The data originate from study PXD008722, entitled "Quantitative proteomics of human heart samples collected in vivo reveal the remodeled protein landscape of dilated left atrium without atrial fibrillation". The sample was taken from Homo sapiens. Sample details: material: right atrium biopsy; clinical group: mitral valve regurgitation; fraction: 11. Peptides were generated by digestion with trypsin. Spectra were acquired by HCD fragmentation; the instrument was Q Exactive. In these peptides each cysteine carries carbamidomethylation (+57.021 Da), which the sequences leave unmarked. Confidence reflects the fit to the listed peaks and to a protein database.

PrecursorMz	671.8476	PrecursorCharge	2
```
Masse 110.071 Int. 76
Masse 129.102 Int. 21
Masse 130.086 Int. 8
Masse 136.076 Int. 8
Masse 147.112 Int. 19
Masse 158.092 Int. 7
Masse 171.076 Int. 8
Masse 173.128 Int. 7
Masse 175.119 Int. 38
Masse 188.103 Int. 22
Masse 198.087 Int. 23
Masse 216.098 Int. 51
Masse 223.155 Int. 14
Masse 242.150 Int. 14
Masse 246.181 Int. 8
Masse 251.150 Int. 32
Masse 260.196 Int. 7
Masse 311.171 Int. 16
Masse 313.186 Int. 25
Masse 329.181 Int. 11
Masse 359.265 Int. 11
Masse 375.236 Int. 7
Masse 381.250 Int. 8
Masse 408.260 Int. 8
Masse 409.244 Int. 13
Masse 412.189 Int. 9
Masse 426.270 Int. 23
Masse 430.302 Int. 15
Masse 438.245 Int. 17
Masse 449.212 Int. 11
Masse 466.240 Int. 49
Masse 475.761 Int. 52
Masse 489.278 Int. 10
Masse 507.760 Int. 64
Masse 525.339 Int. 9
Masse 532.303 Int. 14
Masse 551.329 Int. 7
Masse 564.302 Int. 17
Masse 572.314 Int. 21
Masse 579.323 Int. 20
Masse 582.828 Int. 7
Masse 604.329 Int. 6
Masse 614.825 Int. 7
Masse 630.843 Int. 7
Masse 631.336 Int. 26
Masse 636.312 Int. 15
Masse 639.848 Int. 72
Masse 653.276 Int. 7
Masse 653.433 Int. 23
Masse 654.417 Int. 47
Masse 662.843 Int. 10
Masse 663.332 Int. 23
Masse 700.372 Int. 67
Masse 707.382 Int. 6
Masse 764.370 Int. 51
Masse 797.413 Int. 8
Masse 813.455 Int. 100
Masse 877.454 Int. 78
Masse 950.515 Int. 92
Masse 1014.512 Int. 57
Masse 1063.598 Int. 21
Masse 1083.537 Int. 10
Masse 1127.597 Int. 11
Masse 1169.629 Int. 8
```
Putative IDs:
- NTLHLQM(ox)NSLR (prob. 99%)
Modified residues: oxidation on M7 | Molecular formula: C55H95N19O18S | Theoretical neutral mass: 1341.6823 Da | Error: -1.2 ppm | Intensity explained: 78% | Cleavages seen: 9 of 10 | Species: Homo sapiens
Assignments: y7-CH4SO 813.455 | y8-CH4SO 950.515 | y7 877.454 | immonium H 110.071 | parent-CH4SO²⁺ 639.848 | y6-CH4SO 700.372 | y8²⁺ 507.760 | y8 1014.512 | y8-CH4SO²⁺ 475.761 | y6 764.370 | b2 216.098 | b4 466.240 | y1 175.119 | LH internal 251.150 | parent-NH3²⁺ 663.332 | b2-H2O 198.087 | a2 188.103 | y5-CH4SO 572.314 | y9-CH4SO 1063.598 | b5 579.323 | a4 438.245 | y9²⁺ 564.302 | b3-H2O 311.171 | y5 636.312 | LQ internal 242.150 | LH-CO internal 223.155 | y9-CH4SO²⁺ 532.303 | b4-NH3 449.212 | b3 329.181 | y9 1127.597 | y4 489.278 | parent-H2O²⁺ 662.843 | a5 551.329 | y10²⁺ 614.825 | y1-NH3 158.092 | y10-CH4SO²⁺ 582.828 | y3 375.236 | b6 707.382